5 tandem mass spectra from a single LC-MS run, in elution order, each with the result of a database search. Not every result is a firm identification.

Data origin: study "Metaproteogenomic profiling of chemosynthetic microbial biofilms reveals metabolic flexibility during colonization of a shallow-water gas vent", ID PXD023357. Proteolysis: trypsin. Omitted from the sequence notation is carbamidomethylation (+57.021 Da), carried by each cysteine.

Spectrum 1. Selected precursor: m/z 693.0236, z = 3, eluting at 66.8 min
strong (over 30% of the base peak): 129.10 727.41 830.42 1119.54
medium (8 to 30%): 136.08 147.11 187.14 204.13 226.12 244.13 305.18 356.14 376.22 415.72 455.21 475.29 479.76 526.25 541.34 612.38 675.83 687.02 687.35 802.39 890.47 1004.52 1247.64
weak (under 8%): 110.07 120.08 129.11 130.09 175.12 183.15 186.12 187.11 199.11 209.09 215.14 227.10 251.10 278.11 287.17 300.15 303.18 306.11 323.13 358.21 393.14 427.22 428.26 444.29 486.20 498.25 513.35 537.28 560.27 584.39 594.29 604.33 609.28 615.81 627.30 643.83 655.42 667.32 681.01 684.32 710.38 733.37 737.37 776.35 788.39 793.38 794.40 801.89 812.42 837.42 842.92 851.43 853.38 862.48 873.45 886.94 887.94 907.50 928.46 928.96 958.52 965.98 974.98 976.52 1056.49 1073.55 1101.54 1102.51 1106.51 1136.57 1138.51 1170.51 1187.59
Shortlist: {"RIGTLADYNE(+14.02)KPED(+14.02)AATGK": 0.40, "RIGTLADYNEK(+14.02)PED(+14.02)AATGK": 0.20, "RIGTLADYNE(+14.02)KPE(+14.02)DAATGK": 0.15, "RIGTLADYNEK(+14.02)PE(+14.02)DAATGK": 0.10}
Too few site-determining ions to place the modification firmly.
Interpreted peaks for the leading candidate: 129.10 (y1-H2O), 130.09 (y1-NH3), 136.08 (imm Y), 147.11 (y1), 186.12 (y2-H2O), 187.11 (y2-NH3), 187.14 (int(TL-CO)), 199.11 (int(PE-CO)), 204.13 (y2), 209.09 (int(PE-H2O)), 215.14 (int(TL)), 226.12 (int(AAT-H2O)), 227.10 (int(PE)), 244.13 (int(AAT)), 278.11 (int(YN)), 287.17 (y3-H2O), 300.15 (int(LAD)), 305.18 (y3), 356.14 (int(PED(+14.02))), 358.21 (y4-H2O), 376.22 (y4), 393.14 (int(DYN)), 428.26 (b4), 498.25 (int(E(+14.02)KPE)), 513.35 (a5), 537.28 (y10^2+), 541.34 (b5), 584.39 (a6), 594.29 (y11^2+), 612.38 (b6), 667.32 (y12-NH3^2+), 675.83 (y12^2+), 687.02 (prec-H2O^3+), 687.35 (prec-NH3^3+), 710.38 (b7-NH3), 727.41 (b7), 802.39 (y8), 851.43 (b15^2+), 862.48 (a8), 873.45 (b8-NH3), 886.94 (b16^2+), 890.47 (b8), 928.46 (b17-H2O^2+), 928.96 (b17-NH3^2+), 965.98 (b18^2+), 976.52 (a9), 1004.52 (b9), 1073.55 (y10), 1187.59 (y11)

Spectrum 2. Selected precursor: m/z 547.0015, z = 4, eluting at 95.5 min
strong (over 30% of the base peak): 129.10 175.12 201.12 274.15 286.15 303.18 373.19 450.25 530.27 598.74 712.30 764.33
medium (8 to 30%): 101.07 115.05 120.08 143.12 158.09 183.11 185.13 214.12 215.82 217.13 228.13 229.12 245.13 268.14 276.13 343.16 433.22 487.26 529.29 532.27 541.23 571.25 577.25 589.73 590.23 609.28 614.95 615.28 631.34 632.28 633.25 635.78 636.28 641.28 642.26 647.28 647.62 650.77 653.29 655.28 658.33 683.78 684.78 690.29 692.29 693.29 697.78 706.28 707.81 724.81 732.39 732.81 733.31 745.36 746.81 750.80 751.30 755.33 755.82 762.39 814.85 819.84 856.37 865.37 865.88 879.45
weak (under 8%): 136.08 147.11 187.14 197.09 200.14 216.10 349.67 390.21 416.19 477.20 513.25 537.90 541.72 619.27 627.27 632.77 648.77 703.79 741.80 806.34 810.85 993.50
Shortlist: {"GGLDLTKDDENINSQPFQR with a calcium ion in place of two protons (+37.947 Da) (unlocalised)": 0.90}
Interpreted peaks: 101.07 (imm Q), 115.05 (b2), 120.08 (imm F), 158.09 (y1-NH3), 175.12 (y1), 200.14 (a3), 201.12 (int(LD-CO)), 216.10 (int(SQ)), 217.13 (int(PF-CO)), 228.13 (b3), 229.12 (int(LD)), 245.13 (int(PF)), 274.15 (y4^2+), 276.13 (int(FQ)), 286.15 (y2-NH3), 303.18 (y2), 343.16 (b4), 373.19 (y6-NH3^2+), 433.22 (y3-NH3), 450.25 (y3), 529.29 (y4-H2O), 530.27 (y4-NH3), 541.72 (b10^2+), 577.25 (y14^3+), 589.73 (b11-H2O^2+), 590.23 (b11-NH3^2+), 598.74 (b11^2+), 614.95 (y15^3+), 615.28 (y15^3+ isotope), 635.78 (y10^2+), 636.28 (y10^2+ isotope), 653.29 (y16^3+), 655.28 (b12^2+), 658.33 (y5-NH3), 684.78 (y11-NH3^2+), 693.29 (y11^2+), 703.79 (b13-NH3^2+), 712.30 (b13^2+), 741.80 (y12-H2O^2+), 745.36 (y6-NH3), 746.81 (b14-H2O^2+), 750.80 (y12^2+), 755.82 (b14^2+), 762.39 (y6), 806.34 (y13-NH3^2+), 810.85 (b15-H2O^2+), 814.85 (y13^2+), 819.84 (b15^2+), 856.37 (y14-H2O^2+), 865.37 (y14^2+), 865.88 (y14^2+ isotope)

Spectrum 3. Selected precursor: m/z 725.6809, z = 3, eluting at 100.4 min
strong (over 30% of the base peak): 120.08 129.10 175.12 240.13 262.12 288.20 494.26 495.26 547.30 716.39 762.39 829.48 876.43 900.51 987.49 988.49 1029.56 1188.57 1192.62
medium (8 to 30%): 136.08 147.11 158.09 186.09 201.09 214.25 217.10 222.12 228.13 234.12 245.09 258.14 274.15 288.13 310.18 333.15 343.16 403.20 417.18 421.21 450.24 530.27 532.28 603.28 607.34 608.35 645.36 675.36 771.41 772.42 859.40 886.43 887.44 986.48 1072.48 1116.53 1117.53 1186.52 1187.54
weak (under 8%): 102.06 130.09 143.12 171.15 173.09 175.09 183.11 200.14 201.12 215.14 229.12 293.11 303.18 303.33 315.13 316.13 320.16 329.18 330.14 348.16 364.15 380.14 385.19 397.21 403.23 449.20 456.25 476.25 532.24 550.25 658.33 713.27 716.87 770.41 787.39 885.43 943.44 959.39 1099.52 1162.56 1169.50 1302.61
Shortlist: {"GGLDLT(+27.99)KDDENINSQPFQR": 0.65, "GGLDLTK(+27.99)DDENINSQPFQR": 0.20}
Too few site-determining ions to place the modification firmly.
Interpreted peaks for the leading candidate: 102.06 (imm E), 120.08 (imm F), 158.09 (y1-NH3), 175.12 (y1), 200.14 (a3), 228.13 (b3), 274.15 (y4^2+), 303.18 (y2), 343.16 (b4), 450.24 (y3), 456.25 (b5), 495.26 (y8^2+), 530.27 (y4-NH3), 547.30 (y4), 658.33 (y5-NH3), 675.36 (y5), 762.39 (y6), 859.40 (y7-NH3), 876.43 (y7), 943.44 (b9), 1072.48 (b10), 1169.50 (b11-NH3), 1186.52 (b11)

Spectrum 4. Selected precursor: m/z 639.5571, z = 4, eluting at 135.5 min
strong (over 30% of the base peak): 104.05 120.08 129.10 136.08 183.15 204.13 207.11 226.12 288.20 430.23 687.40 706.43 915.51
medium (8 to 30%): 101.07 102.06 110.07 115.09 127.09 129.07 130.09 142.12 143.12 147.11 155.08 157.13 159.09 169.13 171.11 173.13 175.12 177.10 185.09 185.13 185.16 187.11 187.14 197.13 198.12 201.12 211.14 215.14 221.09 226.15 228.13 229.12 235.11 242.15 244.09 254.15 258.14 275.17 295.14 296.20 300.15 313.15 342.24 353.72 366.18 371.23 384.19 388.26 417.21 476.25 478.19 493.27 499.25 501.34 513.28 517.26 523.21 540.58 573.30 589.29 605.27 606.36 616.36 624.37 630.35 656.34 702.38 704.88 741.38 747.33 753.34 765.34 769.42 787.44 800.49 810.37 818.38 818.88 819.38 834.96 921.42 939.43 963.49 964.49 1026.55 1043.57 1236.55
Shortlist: {"ITVGPVGYMPQSAPSMGVELSPEGK with an aluminium ion in place of three protons (+23.958 Da); the site is not settled": 0.40}
Interpreted peaks: 101.07 (imm Q), 102.06 (imm E), 104.05 (imm M), 129.10 (y1-H2O), 130.09 (y1-NH3), 136.08 (imm Y), 147.11 (y1), 187.11 (y2-NH3), 187.14 (a2), 197.13 (b2-H2O), 204.13 (y2), 215.14 (b2), 254.15 (int(VGP)), 258.14 (int(TVG)), 295.14 (int(PQS-H2O)), 296.20 (b3-H2O), 313.15 (int(PQS)), 371.23 (b4), 384.19 (int(PQSA)), 417.21 (int(PVGY)), 430.23 (y4), 499.25 (y5-H2O), 517.26 (y5), 606.36 (b7-H2O), 624.37 (b7), 630.35 (y6), 765.34 (y7-H2O), 769.42 (b8-H2O), 787.44 (b8), 810.37 (y16-H2O^2+), 819.38 (y16^2+), 921.42 (y9-H2O), 939.43 (y9), 1236.55 (y12-H2O)

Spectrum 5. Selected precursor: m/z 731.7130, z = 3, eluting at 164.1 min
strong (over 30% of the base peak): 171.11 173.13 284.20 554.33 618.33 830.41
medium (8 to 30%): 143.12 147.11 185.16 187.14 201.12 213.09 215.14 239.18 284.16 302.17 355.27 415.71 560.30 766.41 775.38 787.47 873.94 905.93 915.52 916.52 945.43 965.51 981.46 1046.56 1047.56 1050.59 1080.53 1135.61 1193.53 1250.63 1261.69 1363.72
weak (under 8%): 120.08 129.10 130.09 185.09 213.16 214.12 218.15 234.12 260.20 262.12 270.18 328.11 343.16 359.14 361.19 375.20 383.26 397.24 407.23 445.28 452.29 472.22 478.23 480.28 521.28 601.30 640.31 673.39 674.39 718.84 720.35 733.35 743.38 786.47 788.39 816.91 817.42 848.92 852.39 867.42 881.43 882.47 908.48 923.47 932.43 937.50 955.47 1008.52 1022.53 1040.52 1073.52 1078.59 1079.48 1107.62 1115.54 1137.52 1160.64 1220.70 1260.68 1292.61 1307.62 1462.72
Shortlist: {"IGLVNFLEGIGIDPDPNM(+15.99)IK and a sodium ion in place of a proton (+21.982 Da), position not fixed by the fragments": 0.90}
Interpreted peaks: 120.08 (imm F), 129.10 (y1-H2O), 130.09 (y1-NH3), 143.12 (a2), 147.11 (y1), 171.11 (b2), 185.09 (int(DP-CO)), 185.16 (int(LV-CO)), 213.09 (int(DP)), 213.16 (int(LV)), 214.12 (int(VN)), 234.12 (int(NF-CO)), 260.20 (y2), 262.12 (int(NF)), 270.18 (int(GLV)), 284.20 (b3), 328.11 (int(DPD)), 355.27 (a4), 359.14 (int(PNM(+15.99))), 361.19 (int(VNF)), 375.20 (int(NFL)), 383.26 (b4), 407.23 (y3), 415.71 (y7^2+), 472.22 (int(PNM(+15.99)I)), 480.28 (b5-NH3), 521.28 (y4), 554.33 (y5-CH4SO), 601.30 (y5-NH3), 618.33 (y5), 718.84 (y13^2+), 733.35 (y6), 743.38 (y14-CH4SO^2+), 766.41 (y7-CH4SO), 775.38 (y14^2+), 816.91 (y15-CH4SO^2+), 817.42 (y15-CH4SO^2+ isotope), 830.41 (y7), 848.92 (y15^2+), 873.94 (y16-CH4SO^2+), 881.43 (y8-CH4SO), 905.93 (y16^2+), 908.48 (b8), 923.47 (y17-CH4SO^2+), 937.50 (a9), 945.43 (y8), 955.47 (y17^2+), 965.51 (b9), 1008.52 (y19-CH4SO^2+), 1040.52 (y19^2+), 1050.59 (a10), 1078.59 (b10), 1107.62 (a11), 1115.54 (y10), 1135.61 (b11), 1363.72 (b13)